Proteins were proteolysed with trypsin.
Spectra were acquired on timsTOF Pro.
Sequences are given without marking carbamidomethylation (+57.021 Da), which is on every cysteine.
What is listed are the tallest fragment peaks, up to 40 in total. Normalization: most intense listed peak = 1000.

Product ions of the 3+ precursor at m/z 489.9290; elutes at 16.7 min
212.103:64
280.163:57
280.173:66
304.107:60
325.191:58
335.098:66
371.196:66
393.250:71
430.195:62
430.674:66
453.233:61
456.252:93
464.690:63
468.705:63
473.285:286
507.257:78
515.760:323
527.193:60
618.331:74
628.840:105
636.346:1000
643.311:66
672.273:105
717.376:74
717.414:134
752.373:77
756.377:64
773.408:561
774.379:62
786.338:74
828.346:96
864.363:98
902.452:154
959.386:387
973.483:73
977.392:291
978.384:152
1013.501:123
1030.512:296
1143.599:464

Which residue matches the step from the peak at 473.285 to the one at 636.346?
Gap of 163.061 observed, consistent with residue mass 163.063 for tyrosine (Y).

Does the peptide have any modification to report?
No modifications to list.

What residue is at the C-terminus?
Arginine (R).

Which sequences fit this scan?
PNIIGAEHYNIAR
Estimated confidence: 99%

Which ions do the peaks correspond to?
y5 636.346, y6 773.408, y10 1143.599, y9++ 515.760, y9 1030.512, y4 473.285, y7 902.452, y11++ 628.840, y4-NH3 456.252, y8 973.483, int(IGAE) 371.196, b2 212.103, y6-NH3 756.377, b3 325.191